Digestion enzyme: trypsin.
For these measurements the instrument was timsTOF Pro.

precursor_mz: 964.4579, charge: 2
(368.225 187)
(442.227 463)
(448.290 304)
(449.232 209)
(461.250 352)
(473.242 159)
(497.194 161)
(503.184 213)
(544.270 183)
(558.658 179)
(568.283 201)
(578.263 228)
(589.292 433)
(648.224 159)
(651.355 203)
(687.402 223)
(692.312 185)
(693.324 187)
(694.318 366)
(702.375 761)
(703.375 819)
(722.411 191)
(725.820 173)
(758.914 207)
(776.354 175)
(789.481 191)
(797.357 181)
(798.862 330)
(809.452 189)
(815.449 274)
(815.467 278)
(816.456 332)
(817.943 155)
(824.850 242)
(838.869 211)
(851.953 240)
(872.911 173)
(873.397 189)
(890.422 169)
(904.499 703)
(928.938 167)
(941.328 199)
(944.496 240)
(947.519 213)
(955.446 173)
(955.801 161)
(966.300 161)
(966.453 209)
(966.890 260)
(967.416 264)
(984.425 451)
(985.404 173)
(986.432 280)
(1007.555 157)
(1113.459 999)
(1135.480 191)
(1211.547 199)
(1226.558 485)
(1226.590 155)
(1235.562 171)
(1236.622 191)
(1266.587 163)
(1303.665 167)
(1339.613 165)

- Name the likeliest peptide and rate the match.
  ALFQEILEEYNESNTK
Certainty: 99%

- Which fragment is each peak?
  449.232 = y4, 578.263 = y5, 692.312 = y6, 984.425 = y8, 1113.459 = y9, 1226.558 = y10, 1339.613 = y11, 798.862 = y13 2+, 928.938 = y15 2+, 589.292 = b5, 702.375 = b6, 815.467 = b7, 944.496 = b8, 1236.622 = b10, 725.820 = y12-H2O 2+, 955.446 = p-H2O 2+

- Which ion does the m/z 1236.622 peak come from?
  m/z 1236.622 is labelled b10, which refers to the first 10 residues (ALFQEILEEY), charge 1+.